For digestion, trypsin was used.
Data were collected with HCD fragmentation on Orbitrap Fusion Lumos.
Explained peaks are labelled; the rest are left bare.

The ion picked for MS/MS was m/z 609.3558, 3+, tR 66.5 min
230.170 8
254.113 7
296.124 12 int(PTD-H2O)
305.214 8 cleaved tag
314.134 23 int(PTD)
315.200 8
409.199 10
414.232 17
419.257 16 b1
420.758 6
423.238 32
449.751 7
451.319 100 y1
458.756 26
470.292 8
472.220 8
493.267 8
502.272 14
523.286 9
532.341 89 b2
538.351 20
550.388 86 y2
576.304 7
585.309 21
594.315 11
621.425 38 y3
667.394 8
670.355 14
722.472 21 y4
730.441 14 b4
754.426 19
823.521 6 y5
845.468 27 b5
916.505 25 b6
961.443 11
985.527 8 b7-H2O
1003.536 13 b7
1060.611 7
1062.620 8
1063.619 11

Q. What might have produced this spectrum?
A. (+304.21)-NLPTDASTTAVK(+304.21) 99%

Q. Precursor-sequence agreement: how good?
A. That is an error of +0.7 ppm, since the calculated m/z is 609.3554.

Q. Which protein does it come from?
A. Phosphatidylinositol 3,4,5-trisphosphate-dependent Rac exchanger 1 protein (PREX1, Q8TCU6), residues 1517 to 1528.